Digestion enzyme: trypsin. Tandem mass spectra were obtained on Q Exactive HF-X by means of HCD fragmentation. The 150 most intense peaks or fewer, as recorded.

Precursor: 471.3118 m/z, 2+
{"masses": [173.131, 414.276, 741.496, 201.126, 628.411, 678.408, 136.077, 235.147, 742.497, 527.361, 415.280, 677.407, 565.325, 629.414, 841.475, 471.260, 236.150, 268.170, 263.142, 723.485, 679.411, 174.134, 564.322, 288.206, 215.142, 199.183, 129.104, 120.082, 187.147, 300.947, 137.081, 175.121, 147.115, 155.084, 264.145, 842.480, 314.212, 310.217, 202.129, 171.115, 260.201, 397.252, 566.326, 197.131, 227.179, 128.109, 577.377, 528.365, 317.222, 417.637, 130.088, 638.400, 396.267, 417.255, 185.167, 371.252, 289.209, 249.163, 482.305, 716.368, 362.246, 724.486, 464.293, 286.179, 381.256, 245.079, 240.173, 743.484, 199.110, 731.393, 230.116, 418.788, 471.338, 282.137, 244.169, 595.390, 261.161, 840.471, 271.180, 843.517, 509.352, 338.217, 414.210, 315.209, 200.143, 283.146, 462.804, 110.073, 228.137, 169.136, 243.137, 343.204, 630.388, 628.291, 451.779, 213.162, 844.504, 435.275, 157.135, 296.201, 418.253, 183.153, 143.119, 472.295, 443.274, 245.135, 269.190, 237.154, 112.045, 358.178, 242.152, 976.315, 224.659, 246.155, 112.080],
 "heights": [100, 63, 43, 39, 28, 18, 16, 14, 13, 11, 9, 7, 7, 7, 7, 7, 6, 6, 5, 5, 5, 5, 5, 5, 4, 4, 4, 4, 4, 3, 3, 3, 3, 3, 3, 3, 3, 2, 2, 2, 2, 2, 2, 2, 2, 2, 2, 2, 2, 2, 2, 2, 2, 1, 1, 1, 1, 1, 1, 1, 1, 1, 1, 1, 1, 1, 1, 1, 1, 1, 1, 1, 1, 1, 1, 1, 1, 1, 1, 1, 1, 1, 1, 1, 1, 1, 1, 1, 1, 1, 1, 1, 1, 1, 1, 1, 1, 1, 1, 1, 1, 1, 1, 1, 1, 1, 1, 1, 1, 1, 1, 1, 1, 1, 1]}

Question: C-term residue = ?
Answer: Lysine, i.e. K.

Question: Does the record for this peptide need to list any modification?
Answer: No, nothing to report.

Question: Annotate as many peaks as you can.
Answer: [(147.115, "y1 +K"), (260.201, "y2 +I"), (317.222, "y3 +G"), (414.276, "y4 +P"), (527.361, "y5 +I"), (628.411, "y6 +T"), (741.496, "y7 +L"), (371.252, "y7^2"), (201.126, "b2 +SL"), (314.212, "b3 +L"), (129.104, "y1-H2O"), (130.088, "y1-NH3"), (396.267, "y4-H2O"), (723.485, "y7-H2O"), (362.246, "y7-H2O^2"), (418.788, "y8-H2O^2"), (296.201, "b3-H2O"), (397.252, "b4-H2O"), (173.131, "a2"), (143.119, "int. GI-CO"), (155.084, "int. PG"), (171.115, "int. GI"), (187.147, "int. LT-CO"), (197.131, "int. LT-H2O"), (199.183, "int. LL-CO"), (215.142, "int. LT"), (227.179, "int. LL"), (268.170, "int. IPG"), (381.256, "int. IPGI"), (174.134, "a2 M+1"), (202.129, "b2 M+1"), (415.280, "y4 M+1"), (528.365, "y5 M+1"), (629.414, "y6 M+1"), (724.486, "y7-H2O M+1"), (742.497, "y7 M+1")]

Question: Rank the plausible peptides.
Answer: {"SLLTIPGIK": "99%"}

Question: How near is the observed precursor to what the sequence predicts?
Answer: Error in ppm: +14.1 (calculated m/z 471.3051).